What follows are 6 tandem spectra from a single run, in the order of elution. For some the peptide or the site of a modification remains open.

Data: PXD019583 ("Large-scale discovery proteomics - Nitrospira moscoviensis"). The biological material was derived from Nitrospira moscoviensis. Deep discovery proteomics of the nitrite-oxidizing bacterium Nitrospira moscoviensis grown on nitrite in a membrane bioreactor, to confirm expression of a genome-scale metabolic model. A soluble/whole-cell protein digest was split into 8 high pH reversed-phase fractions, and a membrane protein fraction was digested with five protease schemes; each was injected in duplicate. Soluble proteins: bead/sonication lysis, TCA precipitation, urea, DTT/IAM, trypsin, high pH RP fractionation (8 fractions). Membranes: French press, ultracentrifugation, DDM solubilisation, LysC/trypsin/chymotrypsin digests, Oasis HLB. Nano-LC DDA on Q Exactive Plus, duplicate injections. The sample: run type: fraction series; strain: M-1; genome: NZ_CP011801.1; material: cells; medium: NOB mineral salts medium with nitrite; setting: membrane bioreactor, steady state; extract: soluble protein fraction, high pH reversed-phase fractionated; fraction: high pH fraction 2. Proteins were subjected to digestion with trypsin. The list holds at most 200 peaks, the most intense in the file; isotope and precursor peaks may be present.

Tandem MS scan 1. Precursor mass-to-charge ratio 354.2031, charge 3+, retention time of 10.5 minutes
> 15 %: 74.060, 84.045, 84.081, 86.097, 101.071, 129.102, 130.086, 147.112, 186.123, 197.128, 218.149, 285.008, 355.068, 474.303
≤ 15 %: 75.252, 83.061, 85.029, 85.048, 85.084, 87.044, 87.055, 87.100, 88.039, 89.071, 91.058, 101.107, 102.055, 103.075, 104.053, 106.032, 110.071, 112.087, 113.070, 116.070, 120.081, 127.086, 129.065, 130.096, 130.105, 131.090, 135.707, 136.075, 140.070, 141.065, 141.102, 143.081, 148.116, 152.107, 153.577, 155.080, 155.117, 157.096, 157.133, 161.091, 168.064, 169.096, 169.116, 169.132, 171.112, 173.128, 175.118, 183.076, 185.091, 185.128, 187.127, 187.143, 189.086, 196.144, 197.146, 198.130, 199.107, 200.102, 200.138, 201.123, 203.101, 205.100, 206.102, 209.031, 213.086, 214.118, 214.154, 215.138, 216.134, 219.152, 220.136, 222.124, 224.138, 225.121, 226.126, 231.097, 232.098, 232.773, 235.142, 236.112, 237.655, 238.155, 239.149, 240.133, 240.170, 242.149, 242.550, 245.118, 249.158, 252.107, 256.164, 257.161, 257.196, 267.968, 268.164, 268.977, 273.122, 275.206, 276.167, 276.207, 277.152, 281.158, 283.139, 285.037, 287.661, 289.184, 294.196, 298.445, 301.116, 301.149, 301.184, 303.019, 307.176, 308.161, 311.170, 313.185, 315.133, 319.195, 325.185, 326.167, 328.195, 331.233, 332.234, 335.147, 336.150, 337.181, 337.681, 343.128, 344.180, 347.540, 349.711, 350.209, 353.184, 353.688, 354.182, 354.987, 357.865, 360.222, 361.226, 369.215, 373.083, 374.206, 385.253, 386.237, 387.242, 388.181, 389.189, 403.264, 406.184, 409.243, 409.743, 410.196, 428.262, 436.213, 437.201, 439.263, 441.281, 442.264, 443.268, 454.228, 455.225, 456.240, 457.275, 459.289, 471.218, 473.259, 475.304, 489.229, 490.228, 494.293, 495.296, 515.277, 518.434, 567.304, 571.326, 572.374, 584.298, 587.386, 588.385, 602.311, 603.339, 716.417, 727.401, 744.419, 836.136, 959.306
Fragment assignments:
  147.112 y(1)
  74.060 y(1)²⁺
  218.149 y(2)
  331.233 y(3)
  459.289 y(4)
  572.374 y(5)
  744.419 y(7)
  189.086 b(2)
  374.206 b(4)
  489.229 b(5)
  245.118 b(5)²⁺
  602.311 b(6)
  129.102 y(1)-H2O
  130.086 y(1)-NH3
  200.138 y(2)-H2O
  201.123 y(2)-NH3
  441.281 y(4)-H2O
  442.264 y(4)-NH3
  727.401 y(7)-NH3
  471.218 b(5)-H2O
  236.112 b(5)-H2O²⁺
  584.298 b(6)-H2O
  161.091 a(2)
  289.184 a(3)
  301.149 int. KGD
  313.185 int. QLA
  388.181 int. SKGD
  84.045 immonium Q-NH3
  84.081 immonium K-NH3
  86.097 immonium L/I
  88.039 immonium D
  101.071 immonium Q
  101.107 immonium K
  85.048 immonium Q-NH3 iso1
  85.084 immonium K-NH3 iso1
  87.100 immonium L/I iso1
  130.105 y(1)-H2O iso1
  131.090 y(1)-NH3 iso1
  148.116 y(1) iso1
  219.152 y(2) iso1
  332.234 y(3) iso1
  443.268 y(4)-NH3 iso1
Ranked matches:
#1 TSKGDIQLAK (prob. 0.99)
Formula: C45H81N13O16
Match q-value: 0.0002
Species: Nitrospira moscoviensis
Observed mass: 1059.587 Da
Stretches of unproven order: T1-S2

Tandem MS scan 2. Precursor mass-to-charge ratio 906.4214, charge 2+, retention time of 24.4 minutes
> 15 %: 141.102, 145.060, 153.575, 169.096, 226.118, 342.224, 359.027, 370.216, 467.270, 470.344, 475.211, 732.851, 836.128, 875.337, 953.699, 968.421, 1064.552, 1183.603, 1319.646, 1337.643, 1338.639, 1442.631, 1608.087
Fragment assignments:
  475.211 y(6)
  1442.631 y(16)
  370.216 b(3)
  467.270 b(4)
  1064.552 b(10)
  1337.643 b(13)
  145.060 y(2)-H2O
  1319.646 b(13)-H2O
  342.224 a(3)
  141.102 int. PA-CO
  169.096 int. PA
  226.118 int. PAG
  1338.639 b(13) iso1
Ranked matches:
#1 RNVPPPNTTSASDPAGSGS (prob. 0.60)
#2 another sequence or form (prob. 0.40)
Observed mass: 1810.828 Da

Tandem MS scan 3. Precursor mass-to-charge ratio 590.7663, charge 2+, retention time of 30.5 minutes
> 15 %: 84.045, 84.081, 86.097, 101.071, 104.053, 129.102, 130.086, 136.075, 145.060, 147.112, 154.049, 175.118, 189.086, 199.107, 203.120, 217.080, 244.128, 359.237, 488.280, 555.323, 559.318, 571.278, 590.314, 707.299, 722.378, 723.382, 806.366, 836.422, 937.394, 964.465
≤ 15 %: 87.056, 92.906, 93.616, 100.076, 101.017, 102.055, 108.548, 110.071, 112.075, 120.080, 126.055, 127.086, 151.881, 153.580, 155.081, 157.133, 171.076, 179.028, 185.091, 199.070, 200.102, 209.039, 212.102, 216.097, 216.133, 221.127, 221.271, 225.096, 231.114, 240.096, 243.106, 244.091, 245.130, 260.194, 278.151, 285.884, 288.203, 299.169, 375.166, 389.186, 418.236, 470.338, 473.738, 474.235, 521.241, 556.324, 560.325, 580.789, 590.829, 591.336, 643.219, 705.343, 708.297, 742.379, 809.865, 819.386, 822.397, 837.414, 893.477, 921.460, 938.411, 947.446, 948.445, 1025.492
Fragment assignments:
  147.112 y(1)
  278.151 y(2)
  521.241 y(4)
  707.299 y(6)
  806.366 y(7)
  145.060 b(2)
  244.128 b(3)
  375.166 b(4)
  129.102 y(1)-H2O
  130.086 y(1)-NH3
  389.186 y(3)-H2O
  216.133 a(3)
  84.045 immonium E-H2O
  84.081 immonium K-NH3
  87.056 immonium N
  102.055 immonium E
  104.053 immonium M
  245.130 b(3) iso1
  708.297 y(6) iso1
Ranked matches:
#1 SGVMVGENEMK (prob. 0.99)
Formula: C47H81N13O18S2
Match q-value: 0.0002
Species: Nitrospira moscoviensis
Observed mass: 1179.518 Da
Stretches of unproven order: S1-G2, G6-E7, N8-E9
Probable second peptide in the scan: SEQNYAEAIR (2+, m/z 590.78): y(1) 175.118, b(2) 217.080, y(2) 288.203, y(3) 359.237, y(4) 488.280, y(5) 559.318, y(6) 722.378, y(7) 836.422

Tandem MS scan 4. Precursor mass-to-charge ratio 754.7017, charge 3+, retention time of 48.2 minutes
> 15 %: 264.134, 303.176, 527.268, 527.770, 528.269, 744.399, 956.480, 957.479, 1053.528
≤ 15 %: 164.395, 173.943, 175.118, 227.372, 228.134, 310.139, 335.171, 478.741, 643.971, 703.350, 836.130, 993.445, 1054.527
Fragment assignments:
  175.118 y(1)
  303.176 y(2)
  744.399 y(6)
  956.480 y(8)
  478.741 y(8)²⁺
  1053.528 y(9)
  527.268 y(9)²⁺
  703.350 y(13)²⁺
  310.139 int. PPD
  527.770 y(9)²⁺ iso1
  528.269 y(9)²⁺ iso2
  957.479 y(8) iso1
  1054.527 y(9) iso1
Ranked matches:
#1 LAGQESAAEPPSAPPDQIAEQR (prob. 0.90)
Formula: C95H152N28O36
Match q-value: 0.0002
Species: Nitrospira moscoviensis
Observed mass: 2261.083 Da
Stretches of unproven order: L1-E9, P10-A13, P15-D16, Q17-E20

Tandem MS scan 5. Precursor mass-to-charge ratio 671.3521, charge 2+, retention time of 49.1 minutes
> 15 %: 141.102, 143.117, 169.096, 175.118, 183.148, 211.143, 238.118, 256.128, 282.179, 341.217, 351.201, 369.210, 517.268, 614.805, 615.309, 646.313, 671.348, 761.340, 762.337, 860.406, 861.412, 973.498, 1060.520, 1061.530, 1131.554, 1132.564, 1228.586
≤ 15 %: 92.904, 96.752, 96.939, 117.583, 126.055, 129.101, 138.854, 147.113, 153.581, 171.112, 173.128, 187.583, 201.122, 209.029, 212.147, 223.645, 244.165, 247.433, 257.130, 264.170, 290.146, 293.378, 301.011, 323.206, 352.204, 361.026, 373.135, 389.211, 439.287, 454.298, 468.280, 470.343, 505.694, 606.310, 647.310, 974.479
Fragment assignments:
  175.118 y(1)
  290.146 y(2)
  389.211 y(3)
  517.268 y(4)
  646.313 y(5)
  761.340 y(6)
  860.406 y(7)
  973.498 y(8)
  1060.520 y(9)
  1131.554 y(10)
  614.805 y(11)²⁺
  211.143 b(2)
  282.179 b(3)
  369.210 b(4)
  264.170 b(3)-H2O
  351.201 b(4)-H2O
  183.148 a(2)
  341.217 a(4)
  671.348 p²⁺
  141.102 int. PA-CO
  169.096 int. PA
  173.128 int. SL-CO
  201.122 int. SL
  238.118 int. PAS-H2O
  256.128 int. PAS
  373.135 int. DEQ
  468.280 int. PASLV
  212.147 b(2) iso1
  257.130 int. PAS iso1
  352.204 b(4)-H2O iso1
  615.309 y(11)²⁺ iso1
  647.310 y(5) iso1
  762.337 y(6) iso1
  861.412 y(7) iso1
  1061.530 y(9) iso1
  1132.564 y(10) iso1
Ranked matches:
#1 LPASLVDEQVDR (prob. 0.99)
Formula: C57H96N16O21
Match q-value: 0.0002
Species: Nitrospira moscoviensis
Observed mass: 1340.690 Da
Stretches of unproven order: none

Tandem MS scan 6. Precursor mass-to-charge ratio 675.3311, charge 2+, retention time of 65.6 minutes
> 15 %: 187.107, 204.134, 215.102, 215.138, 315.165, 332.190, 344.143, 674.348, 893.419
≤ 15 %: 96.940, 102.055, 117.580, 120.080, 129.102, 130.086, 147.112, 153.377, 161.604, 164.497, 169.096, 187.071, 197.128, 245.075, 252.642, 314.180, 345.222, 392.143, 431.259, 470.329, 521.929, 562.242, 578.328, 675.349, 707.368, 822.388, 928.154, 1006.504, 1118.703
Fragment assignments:
  147.112 y(1)
  204.134 y(2)
  332.190 y(3)
  431.259 y(4)
  578.328 y(5)
  707.368 y(6)
  822.388 y(7)
  893.419 y(8)
  1006.504 y(9)
  215.102 b(2)
  344.143 b(3)
  129.102 y(1)-H2O
  130.086 y(1)-NH3
  314.180 y(3)-H2O
  315.165 y(3)-NH3
  187.107 a(2)
  187.071 int. AD
  245.075 int. DE
  392.143 int. DEF
  102.055 immonium E
  120.080 immonium F
Ranked matches:
#1 DVEIADEFVQGK (prob. 0.99)
Formula: C59H92N14O22
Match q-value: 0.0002
Species: Nitrospira moscoviensis
Observed mass: 1348.648 Da
Stretches of unproven order: D1-V2